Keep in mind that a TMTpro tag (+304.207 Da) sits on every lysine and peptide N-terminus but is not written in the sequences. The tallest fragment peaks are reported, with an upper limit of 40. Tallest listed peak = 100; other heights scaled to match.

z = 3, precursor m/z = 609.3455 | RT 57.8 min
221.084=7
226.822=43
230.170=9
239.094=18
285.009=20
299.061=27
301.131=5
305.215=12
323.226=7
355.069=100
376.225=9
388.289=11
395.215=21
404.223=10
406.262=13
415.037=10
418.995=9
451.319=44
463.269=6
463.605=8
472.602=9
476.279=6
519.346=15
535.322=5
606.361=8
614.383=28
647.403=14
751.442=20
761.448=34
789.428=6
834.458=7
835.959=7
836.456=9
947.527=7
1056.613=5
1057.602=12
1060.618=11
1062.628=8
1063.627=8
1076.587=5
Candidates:
- TLQNWQHYK	0.99
Chemical formula: C72[13C]14H130N18[15N]4O21 | Monoisotopic mass: 1825.0132 Da | Precursor error: +0.8 ppm | Intensity explained: 32% | Cleavages seen: 8 of 8 | Stretches of unproven order: none
Ions assigned: y1 at 451.319; b4 at 761.448; y2 at 614.383; y3 at 751.442; b2 at 519.346; b3 at 647.403; b1 at 406.262; whole tag at 305.215; y3^2 at 376.225; b5 at 947.527

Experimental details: Digestion protease: trypsin. Analysis was carried out on Orbitrap Fusion Lumos.